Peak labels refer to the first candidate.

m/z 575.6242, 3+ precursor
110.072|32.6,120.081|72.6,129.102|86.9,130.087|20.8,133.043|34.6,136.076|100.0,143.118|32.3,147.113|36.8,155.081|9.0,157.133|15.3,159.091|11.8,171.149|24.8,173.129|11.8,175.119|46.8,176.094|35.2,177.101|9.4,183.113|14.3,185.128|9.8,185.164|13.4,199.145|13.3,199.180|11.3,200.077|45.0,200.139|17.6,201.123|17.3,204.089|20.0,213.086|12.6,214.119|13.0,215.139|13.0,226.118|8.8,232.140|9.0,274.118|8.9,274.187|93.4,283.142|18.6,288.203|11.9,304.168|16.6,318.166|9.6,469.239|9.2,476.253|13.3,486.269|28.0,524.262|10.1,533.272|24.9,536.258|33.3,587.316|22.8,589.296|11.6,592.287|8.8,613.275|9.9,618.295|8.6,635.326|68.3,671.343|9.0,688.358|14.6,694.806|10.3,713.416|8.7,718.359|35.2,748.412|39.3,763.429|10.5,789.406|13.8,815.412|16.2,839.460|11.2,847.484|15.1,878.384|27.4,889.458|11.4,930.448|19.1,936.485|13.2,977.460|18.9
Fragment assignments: imm H (110.072); imm C(cam) (133.043); a1 (143.118); y1 (175.119); y2 (274.187); b5 2+ (318.166); y4-NH3 (469.239); y4 (486.269); b4 (536.258); y5 (587.316); b5-NH3 (618.295); b5 (635.326); y6 (718.359); b6 (748.412); b7 (847.484); y7 (878.384); y8 (977.460)
Top candidate: [+57.0215]-LNHNVIVC[+57.0215]MTPDVR
Probability: 45%
Runners-up: LNH[+57.0215]NVIVC[+57.0215]MTPDVR, probability 30%
The peaks do not settle the modification site.
Measured neutral mass: 1723.851 Da

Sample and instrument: Organism: Tenebrio molitor. Sample details: material: ovary; time: 1 days post-eclosion. Proteins were subjected to digestion with trypsin. MS/MS on Q Exactive HF, fragmentation by HCD.